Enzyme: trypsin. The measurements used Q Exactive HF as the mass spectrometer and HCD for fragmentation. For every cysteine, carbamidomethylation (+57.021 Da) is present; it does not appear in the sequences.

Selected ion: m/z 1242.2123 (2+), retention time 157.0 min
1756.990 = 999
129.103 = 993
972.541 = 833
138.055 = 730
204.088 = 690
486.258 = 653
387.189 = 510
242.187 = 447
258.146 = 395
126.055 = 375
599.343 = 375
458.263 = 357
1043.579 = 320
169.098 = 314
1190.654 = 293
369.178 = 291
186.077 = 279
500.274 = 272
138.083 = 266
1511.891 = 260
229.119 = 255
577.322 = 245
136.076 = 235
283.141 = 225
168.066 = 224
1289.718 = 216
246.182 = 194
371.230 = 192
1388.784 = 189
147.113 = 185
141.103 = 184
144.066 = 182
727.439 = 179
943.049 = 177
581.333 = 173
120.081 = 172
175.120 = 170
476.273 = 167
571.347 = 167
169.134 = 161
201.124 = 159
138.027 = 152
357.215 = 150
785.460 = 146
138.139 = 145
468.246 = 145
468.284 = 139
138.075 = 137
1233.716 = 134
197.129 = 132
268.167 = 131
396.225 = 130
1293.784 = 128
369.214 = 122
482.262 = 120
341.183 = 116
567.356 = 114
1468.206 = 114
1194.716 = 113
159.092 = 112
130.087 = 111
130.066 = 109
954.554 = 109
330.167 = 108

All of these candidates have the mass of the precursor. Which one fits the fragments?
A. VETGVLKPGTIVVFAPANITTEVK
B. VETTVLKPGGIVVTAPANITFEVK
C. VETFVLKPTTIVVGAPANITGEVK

A

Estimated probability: 99%
Matched peaks: 1756.990 is y17, 129.103 is y1-H2O, 972.541 is y9, 486.258 is b5, 387.189 is b4, 242.187 is LK internal, 258.146 is TGV internal, 599.343 is b6, 458.263 is y4-H2O, 1043.579 is y10, 169.098 is AP internal, 1190.654 is y11, 369.178 is b4-H2O, 1511.891 is b15, 229.119 is b2, 577.322 is y5, 283.141 is PAN internal, 1289.718 is y12, 246.182 is y2, 371.230 is TGVL internal, 1388.784 is y13, 147.113 is y1, 141.103 is AP-CO internal, 727.439 is b7, 943.049 is y18^2, 581.333 is b6-H2O, 120.081 is imm F, 476.273 is y4, 571.347 is a6, 201.124 is a2, 357.215 is y3-H2O, 468.246 is b5-H2O, 468.284 is PGTIV internal, 396.225 is PANI internal, 1293.784 is b13, 369.214 is PGTI internal, 567.356 is PGTIVV internal, 1194.716 is b12, 130.087 is y1-NH3, 330.167 is b3